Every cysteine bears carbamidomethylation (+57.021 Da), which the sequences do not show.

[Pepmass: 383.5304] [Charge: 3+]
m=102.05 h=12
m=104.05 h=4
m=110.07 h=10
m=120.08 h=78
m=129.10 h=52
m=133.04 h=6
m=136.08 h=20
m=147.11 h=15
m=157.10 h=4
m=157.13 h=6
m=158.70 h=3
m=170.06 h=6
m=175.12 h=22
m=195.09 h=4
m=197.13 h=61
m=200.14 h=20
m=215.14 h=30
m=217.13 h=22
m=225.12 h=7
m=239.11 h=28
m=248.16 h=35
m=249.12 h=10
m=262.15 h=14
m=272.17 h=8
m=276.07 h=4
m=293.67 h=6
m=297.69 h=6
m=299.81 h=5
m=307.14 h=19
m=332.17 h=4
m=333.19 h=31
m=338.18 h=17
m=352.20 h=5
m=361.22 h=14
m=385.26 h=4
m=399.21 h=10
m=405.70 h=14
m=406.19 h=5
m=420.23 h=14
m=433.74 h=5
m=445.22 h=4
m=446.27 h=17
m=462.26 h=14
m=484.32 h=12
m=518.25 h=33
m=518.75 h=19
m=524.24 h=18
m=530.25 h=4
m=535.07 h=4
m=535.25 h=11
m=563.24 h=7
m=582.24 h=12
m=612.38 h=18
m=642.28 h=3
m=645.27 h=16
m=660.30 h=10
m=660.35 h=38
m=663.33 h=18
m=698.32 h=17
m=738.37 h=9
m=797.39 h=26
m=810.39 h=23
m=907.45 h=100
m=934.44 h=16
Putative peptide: LTHVYDLCK
Probability correct: 0.99
Explained intensity: 34%; Precursor neutral mass: 1147.569 Da; Residues whose order the peaks leave open: none
Peak labels: 110.07 is H immonium | 129.10 is y1-H2O | 133.04 is C(cam) immonium | 136.08 is Y immonium | 147.11 is y1 | 197.13 is b2-H2O | 215.14 is b2 | 217.13 is b4-H2O^2+ | 307.14 is y2 | 338.18 is THV internal | 352.20 is b3 | 420.23 is y3 | 518.25 is y8^2+ | 535.25 is y4 | 698.32 is y5 | 797.39 is y6 | 934.44 is y7

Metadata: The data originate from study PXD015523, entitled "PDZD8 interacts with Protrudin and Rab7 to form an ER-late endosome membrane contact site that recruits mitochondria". Species of origin: Homo sapiens. Recorded for this sample: strain: HCT116; material: cells; treatment: DSP crosslinking; extract: immunoprecipitation, on-bead tryptic digest. Enzyme used for proteolysis: trypsin. Analysis was carried out on Q Exactive Plus. Multiply charged fragments may be listed at their singly charged m/z, since the data were charge-deconvoluted.